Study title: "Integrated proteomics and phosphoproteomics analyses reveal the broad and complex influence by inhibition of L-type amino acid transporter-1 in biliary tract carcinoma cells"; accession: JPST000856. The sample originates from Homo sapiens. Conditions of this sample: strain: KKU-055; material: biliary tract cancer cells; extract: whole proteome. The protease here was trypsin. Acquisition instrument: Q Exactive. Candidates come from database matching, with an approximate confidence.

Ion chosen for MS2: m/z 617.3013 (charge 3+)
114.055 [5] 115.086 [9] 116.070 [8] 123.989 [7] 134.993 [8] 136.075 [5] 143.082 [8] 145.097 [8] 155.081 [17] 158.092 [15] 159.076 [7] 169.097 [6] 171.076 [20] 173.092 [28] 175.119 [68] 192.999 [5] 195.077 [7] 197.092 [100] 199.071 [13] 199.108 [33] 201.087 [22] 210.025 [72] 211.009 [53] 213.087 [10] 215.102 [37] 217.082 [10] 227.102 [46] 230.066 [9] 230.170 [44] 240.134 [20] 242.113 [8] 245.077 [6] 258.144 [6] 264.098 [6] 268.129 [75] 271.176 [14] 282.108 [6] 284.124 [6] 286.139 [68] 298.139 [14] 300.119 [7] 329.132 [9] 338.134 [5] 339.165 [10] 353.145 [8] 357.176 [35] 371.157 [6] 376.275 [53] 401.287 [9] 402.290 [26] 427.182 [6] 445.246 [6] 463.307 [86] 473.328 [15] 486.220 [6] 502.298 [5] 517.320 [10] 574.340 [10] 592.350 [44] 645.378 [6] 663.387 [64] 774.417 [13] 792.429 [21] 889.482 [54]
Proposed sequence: (ac)-ATAAETSASEPEAESK(tmt) (confidence 99%)
Mods: acetylation on the N-terminus and a TMT 6/10/11-plex tag on K16; Calculated mass: 1848.8792 Da; Mass error: +1.6 ppm; Matched intensity: 68%; Backbone bonds with an ion: 11 of 15; From protein: Spliceosome associated factor 3, U4/U6 recycling protein (SART3, Q15020); Location: 2-17; Observed mass: 1848.882 Da
Peak annotations: 114.055 -> b1, 115.086 -> AA-CO internal, 143.082 -> AA internal, 145.097 -> TA-CO internal, 155.081 -> TA-H2O internal, 159.076 -> SA internal, 173.092 -> TA internal, 197.092 -> b2-H2O, 199.071 -> SE-H2O internal, 199.108 -> EP-CO internal, 201.087 -> AE internal, 215.102 -> b2, 217.082 -> SE internal, 227.102 -> EP internal, 230.170 -> tag ion, 258.144 -> a3, 268.129 -> b3-H2O, 286.139 -> b3, 298.139 -> PEA internal, 339.165 -> b4-H2O, 357.176 -> b4, 376.275 -> y1, 427.182 -> EPEA internal, 445.246 -> y6++, 463.307 -> y2, 486.220 -> b5, 574.340 -> y3-H2O, 592.350 -> y3, 645.378 -> y4-H2O, 663.387 -> y4, 774.417 -> y5-H2O, 792.429 -> y5, 889.482 -> y6